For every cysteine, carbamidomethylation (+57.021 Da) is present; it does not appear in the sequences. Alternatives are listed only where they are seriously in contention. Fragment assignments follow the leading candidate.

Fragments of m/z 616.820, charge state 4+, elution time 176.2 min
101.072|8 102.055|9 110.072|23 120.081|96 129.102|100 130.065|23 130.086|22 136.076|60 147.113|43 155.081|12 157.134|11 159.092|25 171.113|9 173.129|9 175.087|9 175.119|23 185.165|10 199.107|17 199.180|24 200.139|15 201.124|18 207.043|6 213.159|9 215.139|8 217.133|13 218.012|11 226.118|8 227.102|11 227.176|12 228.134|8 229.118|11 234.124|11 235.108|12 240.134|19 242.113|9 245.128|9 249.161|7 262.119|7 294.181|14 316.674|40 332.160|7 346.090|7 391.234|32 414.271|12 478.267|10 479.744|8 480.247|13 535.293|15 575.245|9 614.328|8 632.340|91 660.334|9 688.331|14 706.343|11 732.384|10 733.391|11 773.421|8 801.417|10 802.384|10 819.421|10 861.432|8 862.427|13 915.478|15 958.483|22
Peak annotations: 147.113 is y1 +K, 294.181 is y2 +F, 391.234 is y3 +P, 478.267 is y4 +S, 535.293 is y5 +G, 632.340 is y6 +P, 316.674 is y6^2, 706.343 is b6, 819.421 is b7 +L, 129.102 is y1-H2O, 130.086 is y1-NH3, 614.328 is y6-H2O, 240.134 is b2-H2O, 575.245 is b5-H2O, 688.331 is b6-H2O, 801.417 is b7-H2O, 915.478 is b8-NH3, 102.055 is a1, 155.081 is int. PG, 185.165 is int. IV-CO, 199.180 is int. IL-CO, 213.159 is int. IV, 217.133 is int. PF-CO, 227.176 is int. IL, 242.113 is int. PGS, 245.128 is int. PF, 332.160 is int. SPF, 120.081 is immonium F, 136.076 is immonium Y, 159.092 is immonium W
Peptide: EKGDYILIVKWGDESVPGSPFK
Estimated probability: 90%
Modified residues: none | Molecular formula: C115H174N26O34 | Bonds covered: 8 of 21 | Observed mass: 2463.251 Da | Stretches of unproven order: E1-I6, I8-V16

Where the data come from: Sample from Homo sapiens. Sample conditions: material: primary fibroblasts; treatment: untreated control; extract: cytoplasmic fraction; method: LC-MS/MS data-dependent, Q Exactive, label-free. The protease used was trypsin. Fragmentation was carried out by HCD.